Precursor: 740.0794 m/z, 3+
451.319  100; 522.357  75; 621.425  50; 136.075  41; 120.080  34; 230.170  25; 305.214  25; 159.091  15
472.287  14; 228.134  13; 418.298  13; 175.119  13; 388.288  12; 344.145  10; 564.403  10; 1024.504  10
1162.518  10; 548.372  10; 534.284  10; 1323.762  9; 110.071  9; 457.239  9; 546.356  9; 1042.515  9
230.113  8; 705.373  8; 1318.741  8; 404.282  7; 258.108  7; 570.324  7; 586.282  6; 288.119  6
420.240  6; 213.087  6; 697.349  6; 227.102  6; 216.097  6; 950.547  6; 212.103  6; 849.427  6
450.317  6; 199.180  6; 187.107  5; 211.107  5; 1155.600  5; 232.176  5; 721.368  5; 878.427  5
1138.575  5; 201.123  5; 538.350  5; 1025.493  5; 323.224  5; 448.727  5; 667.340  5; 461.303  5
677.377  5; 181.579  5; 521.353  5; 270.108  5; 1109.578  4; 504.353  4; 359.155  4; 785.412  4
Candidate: VQTQLNTEQLIDDVVAK[TMTpro] (secure, 99%)
Modifications: a TMTpro tag on K17 | Chemical formula: C90[13C]7H165N23[15N]2O33 | Monoisotopic mass: 2217.2177 Da | Precursor mass error: -0.6 ppm | Protein: UAP56-interacting factor (Fyttd1, Q91Z49) | Location: 198-214 | Taxon: Mus musculus
Fragment matches: b(2)-NH3 = 211.107, int. QT-H2O = 212.103, int. NT = 216.097, b(2) = 228.134, int. QT = 230.113, int. EQ = 258.108, tag ion = 305.214, int. IDD = 344.145, int. TEQ = 359.155, y(1) = 451.319, b(4) = 457.239, y(2) = 522.357, b(5) = 570.324, y(3) = 621.425, b(6)-NH3 = 667.340, b(7) = 785.412, y(6) = 950.547, b(9)-H2O = 1024.504, b(9)-NH3 = 1025.493, b(9) = 1042.515, b(10)-NH3 = 1138.575, b(10) = 1155.600

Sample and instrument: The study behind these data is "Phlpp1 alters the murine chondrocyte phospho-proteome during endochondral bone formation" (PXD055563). Organism of origin: Mus musculus. Recorded for this sample: material: chondrocytes; extract: total protein (unenriched); fraction: 04. Cleaved with trypsin. Tandem mass spectra were obtained on Orbitrap Fusion Lumos.